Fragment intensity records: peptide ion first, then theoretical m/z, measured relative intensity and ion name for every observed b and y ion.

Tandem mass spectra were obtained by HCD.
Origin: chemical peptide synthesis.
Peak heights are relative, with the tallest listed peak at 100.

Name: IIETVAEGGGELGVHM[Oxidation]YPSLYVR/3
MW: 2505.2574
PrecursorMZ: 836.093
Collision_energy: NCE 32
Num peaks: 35
175.119 29 y1+
227.175 100 b2+
274.187 9 y2+
356.218 28 b3+
437.251 17 y3+
457.266 28 b4+
550.335 5 y4+
556.334 4 b5+
591.292 30 y9++
627.371 3 b6+
640.826 2 y10++
669.337 17 y11++
725.879 19 y12++
734.420 98 y6+
790.401 6 y13++
818.911 13 y14++
847.422 18 y15++
875.933 62 y16++
897.483 57 y7+
935.456 8 b18++
940.454 28 y17++
975.973 87 y18++
1025.507 22 y19++
1035.514 3 b20++
1044.518 45 y8+
1076.031 17 y20++
1140.552 18 y21++
1166.580 3 b22++
1181.577 45 y9+
1280.646 6 y10+
1337.667 21 y11+
1450.751 6 y12+
1636.815 2 y14+
1750.858 6 y16+
1879.901 2 y17+

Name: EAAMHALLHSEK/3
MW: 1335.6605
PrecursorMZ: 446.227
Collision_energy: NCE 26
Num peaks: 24
147.113 21 y1+
201.087 7 b2+
250.627 34 y4++
272.124 1 b3+
276.155 5 y2+
307.169 9 y5++
363.187 41 y3+
363.711 6 y6++
399.229 25 y7++
467.759 100 y8++
487.747 2 b9++
500.246 39 y4+
531.263 1 b10++
533.279 32 y9++
568.798 54 y10++
595.785 25 b11++
604.316 17 y11++
611.261 2 b6+
613.330 21 y5+
724.345 1 b7+
726.414 11 y6+
797.452 16 y7+
837.429 1 b8+
934.510 3 y8+

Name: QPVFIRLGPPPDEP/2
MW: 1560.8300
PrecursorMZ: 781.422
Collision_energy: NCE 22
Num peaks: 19
116.071 31 y1+
226.119 100 b2+
245.113 6 y2+
325.187 5 b3+
457.193 9 y4+
554.246 30 y5+
585.340 4 b5+
619.332 11 y11++
651.298 42 y6+
659.369 15 b12++
668.867 57 y12++
708.320 12 y7+
723.891 45 b13++
821.404 9 y8+
911.546 9 b8+
977.505 26 y9+
1008.599 11 b9+
1090.589 7 y10+
1336.726 90 y12+

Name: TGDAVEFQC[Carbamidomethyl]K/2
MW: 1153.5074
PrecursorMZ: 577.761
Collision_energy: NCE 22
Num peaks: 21
147.113 5 y1+
159.076 17 b2+
274.103 40 b3+
307.143 15 y2+
345.140 42 b4+
405.694 2 y6++
435.202 11 y3+
441.213 1 y7++
444.209 38 b5+
498.726 5 y8++
527.237 4 y9++
573.251 12 b6+
582.270 36 y4+
711.313 100 y5+
720.320 5 b7+
810.381 47 y6+
848.378 4 b8+
881.419 22 y7+
996.445 19 y8+
1008.409 3 b9+
1053.467 6 y9+

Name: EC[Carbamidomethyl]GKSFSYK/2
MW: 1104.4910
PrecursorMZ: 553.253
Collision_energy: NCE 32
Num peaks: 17
147.113 71 y1+
290.081 20 b2+
310.176 37 y2+
347.102 2 b3+
380.205 4 y6++
397.208 31 y3+
408.716 15 y7++
475.197 3 b4+
488.731 86 y8++
562.229 3 b5+
631.309 80 y5+
709.297 3 b6+
759.404 14 y6+
796.329 6 b7+
816.425 100 y7+
959.393 8 b8+
976.456 7 y8+

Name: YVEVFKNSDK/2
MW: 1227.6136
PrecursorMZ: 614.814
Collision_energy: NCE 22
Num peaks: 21
147.113 17 y1+
262.140 4 y2+
263.139 81 b2+
349.172 3 y3+
392.182 52 b3+
419.227 3 y7++
483.748 100 y8++
484.248 38 b8++
491.250 21 b4+
533.282 35 y9++
541.761 1 b9++
591.310 17 y5+
638.318 7 b5+
738.378 49 y6+
766.413 2 b6+
837.446 31 y7+
880.456 1 b7+
966.489 79 y8+
967.488 27 b8+
1065.557 3 y9+
1082.515 15 b9+